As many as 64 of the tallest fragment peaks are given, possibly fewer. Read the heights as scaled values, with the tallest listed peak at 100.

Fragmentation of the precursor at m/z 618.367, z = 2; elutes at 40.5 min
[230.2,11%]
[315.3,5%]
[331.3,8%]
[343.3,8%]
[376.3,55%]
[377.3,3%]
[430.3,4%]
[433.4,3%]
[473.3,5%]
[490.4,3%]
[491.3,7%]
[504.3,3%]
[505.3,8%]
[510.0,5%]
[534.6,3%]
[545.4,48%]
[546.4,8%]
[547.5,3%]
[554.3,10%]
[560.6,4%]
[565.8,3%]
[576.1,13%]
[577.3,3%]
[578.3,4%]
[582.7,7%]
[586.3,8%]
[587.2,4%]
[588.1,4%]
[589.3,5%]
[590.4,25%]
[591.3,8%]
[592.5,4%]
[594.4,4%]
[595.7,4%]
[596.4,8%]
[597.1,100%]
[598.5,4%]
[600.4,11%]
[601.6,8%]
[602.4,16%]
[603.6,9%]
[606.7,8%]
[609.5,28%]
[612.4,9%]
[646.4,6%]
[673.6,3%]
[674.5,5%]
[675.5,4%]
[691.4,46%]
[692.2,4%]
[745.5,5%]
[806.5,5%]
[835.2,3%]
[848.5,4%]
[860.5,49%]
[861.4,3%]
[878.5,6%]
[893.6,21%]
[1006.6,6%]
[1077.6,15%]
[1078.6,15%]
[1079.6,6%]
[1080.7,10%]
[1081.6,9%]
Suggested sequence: [TMT6plex]-LSDTVDK[TMT6plex] [almost certain]
Formula: C48[13C]8H96N10[15N]2O18 | Monoisotopic mass: 1234.7175 Da | Explained intensity: 48% | Bond coverage: 6 of 6 | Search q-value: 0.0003 | Protein: Liprin-alpha-1 (PPFIA1, Q13136) | Taxon: Homo sapiens | Precursor neutral mass: 1234.719 Da | Stretches of unproven order: none
Identified fragments:
[230.2,11%] <?>
[315.3,5%] <a1>
[331.3,8%] <?>
[343.3,8%] <b1>
[376.3,55%] <y1>
[377.3,3%] <y1 13C>
[430.3,4%] <b2>
[433.4,3%] <?>
[473.3,5%] <y2-H2O>
[490.4,3%] <?>
[491.3,7%] <y2>
[504.3,3%] <?>
[505.3,8%] <?>
[510.0,5%] <?>
[534.6,3%] <?>
[545.4,48%] <b3>
[546.4,8%] <b3 13C>
[547.5,3%] <?>
[554.3,10%] <?>
[560.6,4%] <?>
[565.8,3%] <?>
[576.1,13%] <?>
[577.3,3%] <?>
[578.3,4%] <?>
[582.7,7%] <?>
[586.3,8%] <?>
[587.2,4%] <?>
[588.1,4%] <?>
[589.3,5%] <?>
[590.4,25%] <y3>
[591.3,8%] <y3 13C>
[592.5,4%] <?>
[594.4,4%] <?>
[595.7,4%] <?>
[596.4,8%] <?>
[597.1,100%] <?>
[598.5,4%] <?>
[600.4,11%] <?>
[601.6,8%] <?>
[602.4,16%] <?>
[603.6,9%] <?>
[606.7,8%] <?>
[609.5,28%] <precursor-H2O++>
[612.4,9%] <?>
[646.4,6%] <b4>
[673.6,3%] <?>
[674.5,5%] <y4-NH3>
[675.5,4%] <?>
[691.4,46%] <y4>
[692.2,4%] <y4 13C>
[745.5,5%] <b5>
[806.5,5%] <y5>
[835.2,3%] <?>
[848.5,4%] <?>
[860.5,49%] <b6>
[861.4,3%] <b6 13C>
[878.5,6%] <?>
[893.6,21%] <y6>
[1006.6,6%] <?>
[1077.6,15%] <?>
[1078.6,15%] <?>
[1079.6,6%] <?>
[1080.7,10%] <?>
[1081.6,9%] <?>

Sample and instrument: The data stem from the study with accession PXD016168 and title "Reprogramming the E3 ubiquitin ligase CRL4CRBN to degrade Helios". organism=Homo sapiens. Digest: trypsin. Instrument: Orbitrap Fusion Lumos (fragmentation by CID). The fragment scans are low resolution (about ±0.5 m/z).